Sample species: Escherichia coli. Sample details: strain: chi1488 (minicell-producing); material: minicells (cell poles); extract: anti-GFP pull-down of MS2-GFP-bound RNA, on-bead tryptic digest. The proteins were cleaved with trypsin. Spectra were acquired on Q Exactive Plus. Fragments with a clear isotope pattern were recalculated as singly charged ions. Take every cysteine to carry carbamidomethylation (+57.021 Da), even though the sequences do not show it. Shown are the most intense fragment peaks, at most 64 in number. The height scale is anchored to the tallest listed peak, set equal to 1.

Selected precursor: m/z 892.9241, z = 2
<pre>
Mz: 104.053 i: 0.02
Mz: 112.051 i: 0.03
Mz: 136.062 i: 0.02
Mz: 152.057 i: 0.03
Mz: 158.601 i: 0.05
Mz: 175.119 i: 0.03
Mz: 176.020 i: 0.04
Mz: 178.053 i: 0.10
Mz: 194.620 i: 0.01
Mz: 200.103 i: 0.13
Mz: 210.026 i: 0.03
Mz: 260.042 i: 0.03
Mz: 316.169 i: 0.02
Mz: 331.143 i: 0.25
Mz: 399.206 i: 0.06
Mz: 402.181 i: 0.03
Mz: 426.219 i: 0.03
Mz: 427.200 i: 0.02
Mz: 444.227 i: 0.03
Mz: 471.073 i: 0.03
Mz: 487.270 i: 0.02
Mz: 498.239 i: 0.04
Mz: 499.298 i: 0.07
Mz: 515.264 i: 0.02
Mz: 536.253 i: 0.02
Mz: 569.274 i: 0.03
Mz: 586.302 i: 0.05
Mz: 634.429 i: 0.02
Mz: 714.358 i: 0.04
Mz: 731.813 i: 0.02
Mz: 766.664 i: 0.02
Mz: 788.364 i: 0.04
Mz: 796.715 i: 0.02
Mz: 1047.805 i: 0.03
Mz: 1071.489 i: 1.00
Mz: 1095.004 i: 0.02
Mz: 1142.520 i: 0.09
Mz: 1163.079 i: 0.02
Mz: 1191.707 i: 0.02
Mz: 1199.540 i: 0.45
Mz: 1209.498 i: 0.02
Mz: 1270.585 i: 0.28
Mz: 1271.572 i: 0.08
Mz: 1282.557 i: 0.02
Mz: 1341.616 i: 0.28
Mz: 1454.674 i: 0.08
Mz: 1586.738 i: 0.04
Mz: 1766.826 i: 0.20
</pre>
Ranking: {"QAMIAAGAPADCEPQVR": 0.99}
Modifications: only the fixed ones
Formula: C73H121N23O25S2
Monoisotopic mass: 1783.8345 Da
Precursor error: -0.5 ppm
Bond coverage: 10 of 16
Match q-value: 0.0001
Protein: Arginine--tRNA ligase (argS, Q8XCH2)
Position in protein: 13-29
Neutral mass: 1783.834 Da
Residues the ladder does not order: Q1-A2, P9-D11, C12-E13, P14-V16
Labelled peaks: [(104.053, "imm. M"), (175.119, "y1"), (200.103, "b2"), (316.169, "int AMI"), (331.143, "b3"), (426.219, "b4-H2O"), (427.200, "b4-NH3"), (444.227, "b4"), (487.270, "a5"), (498.239, "b5-NH3"), (499.298, "y4"), (515.264, "b5"), (536.253, "y9^2"), (569.274, "b6-NH3"), (586.302, "b6"), (714.358, "b8"), (788.364, "y6"), (1071.489, "y9"), (1142.520, "y10"), (1199.540, "y11"), (1270.585, "y12"), (1341.616, "y13")]